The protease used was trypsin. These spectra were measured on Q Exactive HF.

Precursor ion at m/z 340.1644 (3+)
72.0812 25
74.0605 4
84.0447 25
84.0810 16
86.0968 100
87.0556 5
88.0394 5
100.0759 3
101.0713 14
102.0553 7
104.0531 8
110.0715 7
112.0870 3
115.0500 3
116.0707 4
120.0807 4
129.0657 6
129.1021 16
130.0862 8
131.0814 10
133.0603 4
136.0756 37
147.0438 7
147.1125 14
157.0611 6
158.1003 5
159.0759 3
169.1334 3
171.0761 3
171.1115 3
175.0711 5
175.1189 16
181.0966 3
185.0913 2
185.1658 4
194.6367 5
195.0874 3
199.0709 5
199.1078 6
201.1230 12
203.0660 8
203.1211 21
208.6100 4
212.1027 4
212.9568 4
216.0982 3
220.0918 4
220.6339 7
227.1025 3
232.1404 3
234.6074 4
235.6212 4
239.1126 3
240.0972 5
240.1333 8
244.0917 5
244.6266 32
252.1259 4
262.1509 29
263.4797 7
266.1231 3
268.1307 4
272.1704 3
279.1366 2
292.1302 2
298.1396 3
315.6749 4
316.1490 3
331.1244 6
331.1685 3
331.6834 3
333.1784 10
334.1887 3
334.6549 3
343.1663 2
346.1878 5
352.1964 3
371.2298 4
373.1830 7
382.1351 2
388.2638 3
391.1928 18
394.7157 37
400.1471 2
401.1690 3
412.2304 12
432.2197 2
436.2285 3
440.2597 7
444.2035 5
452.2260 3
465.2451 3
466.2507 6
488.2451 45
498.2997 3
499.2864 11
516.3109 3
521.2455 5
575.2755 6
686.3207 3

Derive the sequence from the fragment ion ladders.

The 3+ precursor ion, m/z 340.1644, has neutral mass 1017.471 Da.

y ions, from the C-terminus, starting at water plus a proton (19.018):
y1 175.1189: +156.1011 = R
y2 262.1509: +87.0320 = S
y3 391.1928: +129.0419 = E
y4 488.2451: +97.0523 = P
y5 575.2755: +87.0304 = S
Intact peptide (MH+) less the final y ion: 443.20 = residues not identified by this step

b ions, from the N-terminus, starting at a proton (1.007):
b2 201.1230: +200.1157 = a mass that would fit L/I + S, or T + V
b3 316.1490: +115.0260 = D
b4 444.2035: +128.0545 = Q

These singly charged ions give only part of the sequence: [gap 200.1157]DQSPESR.

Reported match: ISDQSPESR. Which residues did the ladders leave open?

- IS: calculated 200.116, observed 200.1157
Total: 1017.473 Da calculated, 1017.471 Da from the precursor.

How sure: almost certain, 99%
Ion assignments:
84.0447: imm E-H2O
86.0968: imm L/I
88.0394: imm D
101.0713: imm Q
102.0553: imm E
112.0870: imm R-NH3
175.1189: y(1)
201.1230: b(2)
235.6212: y(4)-H2O^2+
244.6266: y(4)^2+
262.1509: y(2)
279.1366: y(5)-H2O^2+
298.1396: b(3)-H2O
316.1490: b(3)
331.1244: SDQ internal
343.1663: y(6)-H2O^2+
373.1830: y(3)-H2O
391.1928: y(3)
401.1690: y(7)-NH3^2+
444.2035: b(4)
488.2451: y(4)
575.2755: y(5)